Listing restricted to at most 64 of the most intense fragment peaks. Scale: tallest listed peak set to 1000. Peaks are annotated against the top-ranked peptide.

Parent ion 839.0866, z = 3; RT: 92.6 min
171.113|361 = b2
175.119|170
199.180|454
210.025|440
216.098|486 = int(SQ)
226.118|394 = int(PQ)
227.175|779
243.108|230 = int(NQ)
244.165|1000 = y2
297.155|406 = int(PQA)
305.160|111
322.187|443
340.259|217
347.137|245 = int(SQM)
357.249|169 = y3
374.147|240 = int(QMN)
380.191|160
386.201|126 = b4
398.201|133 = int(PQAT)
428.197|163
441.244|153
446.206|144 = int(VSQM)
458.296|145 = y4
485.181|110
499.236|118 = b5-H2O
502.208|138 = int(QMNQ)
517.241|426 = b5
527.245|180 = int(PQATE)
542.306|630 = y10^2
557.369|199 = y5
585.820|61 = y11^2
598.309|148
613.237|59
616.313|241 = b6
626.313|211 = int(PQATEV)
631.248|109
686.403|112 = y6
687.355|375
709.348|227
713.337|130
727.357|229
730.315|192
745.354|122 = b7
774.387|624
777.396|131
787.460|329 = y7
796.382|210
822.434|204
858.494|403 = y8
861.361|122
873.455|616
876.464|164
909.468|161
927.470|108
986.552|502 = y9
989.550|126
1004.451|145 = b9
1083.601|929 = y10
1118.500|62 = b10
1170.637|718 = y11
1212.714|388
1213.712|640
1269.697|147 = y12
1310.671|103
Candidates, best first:
1) AVSQMVEQMNQVSPQATEVTLPK, firm
Explained intensity: 54% | Cleavages seen: 18 of 22 | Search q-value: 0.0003 | Organism: Salmo salar | Measured neutral mass: 2514.238 Da

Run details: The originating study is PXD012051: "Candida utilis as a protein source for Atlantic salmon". Sample species: Salmo salar. Experimental condition: material: blood plasma. Proteolysis: trypsin. Mass spectrometer: Q Exactive.